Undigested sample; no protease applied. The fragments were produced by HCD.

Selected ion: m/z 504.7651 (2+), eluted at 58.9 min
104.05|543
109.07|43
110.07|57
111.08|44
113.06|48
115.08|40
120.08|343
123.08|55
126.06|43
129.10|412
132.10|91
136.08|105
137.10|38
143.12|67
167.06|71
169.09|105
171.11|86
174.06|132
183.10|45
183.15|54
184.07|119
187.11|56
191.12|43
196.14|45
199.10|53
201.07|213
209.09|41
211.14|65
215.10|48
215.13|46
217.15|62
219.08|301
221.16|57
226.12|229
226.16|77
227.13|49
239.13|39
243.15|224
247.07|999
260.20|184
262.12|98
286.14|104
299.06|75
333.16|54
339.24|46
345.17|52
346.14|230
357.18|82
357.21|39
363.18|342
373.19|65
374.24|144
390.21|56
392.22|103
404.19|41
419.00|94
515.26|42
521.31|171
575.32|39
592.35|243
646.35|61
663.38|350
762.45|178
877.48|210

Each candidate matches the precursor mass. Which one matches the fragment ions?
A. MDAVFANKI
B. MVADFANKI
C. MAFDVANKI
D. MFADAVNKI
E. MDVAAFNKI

E = MDVAAFNKI. Compare the matched b and y ions: 7 for A, 5 for B, 4 for C, 4 for D and 10 for E.

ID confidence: confident
Annotation: {"M immonium": 104.05, "F immonium": 120.08, "y1": 132.10, "internal VA-CO": 143.12, "internal VA": 171.11, "internal DV-CO": 187.11, "internal DV": 215.10, "a2": 219.08, "internal NK": 243.15, "b2": 247.07, "y2": 260.20, "internal FN": 262.12, "internal DVA": 286.14, "internal AFN": 333.16, "b3": 346.14, "internal DVAA": 357.18, "y3-NH3": 357.21, "y3": 374.24, "internal FNK": 390.21, "internal AAFN": 404.19, "y4": 521.31, "y5-NH3": 575.32, "y5": 592.35, "y6-NH3": 646.35, "y6": 663.38, "y7": 762.45, "y8": 877.48}